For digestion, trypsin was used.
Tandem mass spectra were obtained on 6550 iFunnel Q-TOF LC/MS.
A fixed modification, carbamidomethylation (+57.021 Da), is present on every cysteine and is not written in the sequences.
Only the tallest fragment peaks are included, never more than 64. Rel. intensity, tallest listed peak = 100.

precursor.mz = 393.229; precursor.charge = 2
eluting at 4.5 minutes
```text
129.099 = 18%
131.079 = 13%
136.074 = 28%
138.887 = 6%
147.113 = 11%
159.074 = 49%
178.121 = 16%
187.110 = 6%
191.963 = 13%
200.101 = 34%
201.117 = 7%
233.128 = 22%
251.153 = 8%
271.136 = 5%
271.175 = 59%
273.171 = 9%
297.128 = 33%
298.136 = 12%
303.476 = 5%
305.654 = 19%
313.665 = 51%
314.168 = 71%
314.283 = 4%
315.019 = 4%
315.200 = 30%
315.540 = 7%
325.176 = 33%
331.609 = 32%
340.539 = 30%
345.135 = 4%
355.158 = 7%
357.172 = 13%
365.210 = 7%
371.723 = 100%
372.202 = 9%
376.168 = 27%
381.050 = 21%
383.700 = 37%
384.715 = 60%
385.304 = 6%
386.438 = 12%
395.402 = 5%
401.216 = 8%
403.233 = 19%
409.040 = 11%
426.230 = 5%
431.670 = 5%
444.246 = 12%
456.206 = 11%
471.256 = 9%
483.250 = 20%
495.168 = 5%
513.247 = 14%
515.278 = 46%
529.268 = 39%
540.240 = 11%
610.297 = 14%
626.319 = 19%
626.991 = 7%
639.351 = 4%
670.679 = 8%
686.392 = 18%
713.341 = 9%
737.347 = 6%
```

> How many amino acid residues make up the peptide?
Peptide length = 7 residues.

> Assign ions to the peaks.
384.715 prec-NH3^2; 271.175 b(2); 515.278 y(5); 315.200 y(3); 686.392 y(6); 444.246 y(4); 147.113 y(1); 471.256 b(4); 426.230 y(4)-H2O; 639.351 b(6)

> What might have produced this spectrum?
VK[Carbamyl]AEPAK (probable)